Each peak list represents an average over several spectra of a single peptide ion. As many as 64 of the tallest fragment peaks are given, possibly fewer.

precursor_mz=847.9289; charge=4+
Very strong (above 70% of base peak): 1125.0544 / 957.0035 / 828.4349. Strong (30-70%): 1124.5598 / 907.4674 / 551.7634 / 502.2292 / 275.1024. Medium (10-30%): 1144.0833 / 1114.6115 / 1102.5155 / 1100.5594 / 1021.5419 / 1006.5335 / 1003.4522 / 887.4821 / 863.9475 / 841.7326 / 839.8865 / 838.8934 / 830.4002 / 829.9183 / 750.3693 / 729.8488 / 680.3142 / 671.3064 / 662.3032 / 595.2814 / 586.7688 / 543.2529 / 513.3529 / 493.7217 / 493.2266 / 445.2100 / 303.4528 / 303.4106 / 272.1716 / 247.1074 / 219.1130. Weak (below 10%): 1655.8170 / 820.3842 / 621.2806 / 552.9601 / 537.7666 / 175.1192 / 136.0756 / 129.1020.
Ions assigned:
175.1192	y1
272.1716	y2
513.3529	y4
887.4821	y8
1114.6115	y11
1655.8170	y16
828.4349	y16++
863.9475	y17++
907.4674	y18++
957.0035	y19++
1006.5335	y20++
1100.5594	y22++
1144.0833	y23++
445.2100	b9++
1003.4522	b10
502.2292	b10++
1102.5155	b11
551.7634	b11++
595.2814	b12++
493.2266	b10-H2O++
493.7217	b10-NH3++
543.2529	b11-NH3++
586.7688	b12-NH3++
680.3142	b14-H2O++
729.8488	b15-H2O++
First choice: QSSRSASANNVSSTVVSAPELSDAGVTASDKLPR
Match probability: 90%
Also possible: none found
Monoisotopic mass: 3387.6866 Da
Bond coverage: 14 of 33

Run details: The biological material was derived from Escherichia coli. Peptides were fragmented with HCD.